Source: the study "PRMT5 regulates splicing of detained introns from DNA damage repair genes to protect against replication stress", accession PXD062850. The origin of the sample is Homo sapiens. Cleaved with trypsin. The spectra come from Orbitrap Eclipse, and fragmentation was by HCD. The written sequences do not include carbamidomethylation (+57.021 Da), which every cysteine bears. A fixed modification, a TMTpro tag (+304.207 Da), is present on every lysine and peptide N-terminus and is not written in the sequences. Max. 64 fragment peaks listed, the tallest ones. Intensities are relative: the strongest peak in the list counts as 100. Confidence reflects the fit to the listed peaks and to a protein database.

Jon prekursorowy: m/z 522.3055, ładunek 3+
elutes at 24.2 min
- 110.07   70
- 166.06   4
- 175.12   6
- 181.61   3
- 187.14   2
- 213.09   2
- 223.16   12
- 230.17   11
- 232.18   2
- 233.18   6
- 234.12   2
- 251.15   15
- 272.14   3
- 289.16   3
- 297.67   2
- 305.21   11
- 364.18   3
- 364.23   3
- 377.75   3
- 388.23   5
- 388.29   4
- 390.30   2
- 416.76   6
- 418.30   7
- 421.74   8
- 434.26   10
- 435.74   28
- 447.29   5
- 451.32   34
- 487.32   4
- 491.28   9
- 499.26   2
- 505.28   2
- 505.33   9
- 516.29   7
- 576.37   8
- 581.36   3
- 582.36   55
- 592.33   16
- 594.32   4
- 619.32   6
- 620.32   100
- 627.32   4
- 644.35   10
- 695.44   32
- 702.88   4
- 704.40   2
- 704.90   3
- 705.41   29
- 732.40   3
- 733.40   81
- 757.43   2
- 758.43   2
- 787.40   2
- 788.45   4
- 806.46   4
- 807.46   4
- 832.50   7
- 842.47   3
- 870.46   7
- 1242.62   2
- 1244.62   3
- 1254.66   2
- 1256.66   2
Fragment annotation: 110.07 immonium H, 223.16 internal IH-CO, 251.15 internal IH, 305.21 intact tag, 364.23 internal IHL, 416.76 y4 2+, 434.26 b1, 435.74 b5 2+, 451.32 y1, 491.28 b2, 582.36 y2, 592.33 a3, 620.32 b3, 695.44 y3, 705.41 a4, 733.40 b4, 832.50 y4, 842.47 a5, 870.46 b5
Call: EGEIHLMK
Probability: 99%
Other candidates: none
Mods: only the fixed ones | Chemical formula: C57[13C]14H119N13[15N]4O19S | Calculated monoisotopic mass: 1563.8940 Da | Share of listed intensity explained: 74% | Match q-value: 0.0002 | From protein: Nesprin-2 (SYNE2, Q8WXH0) | Position in protein: 1364-1371 | Protein's organism: Homo sapiens | Measured neutral mass: 1563.895 Da | Order not fixed by the main ion series: none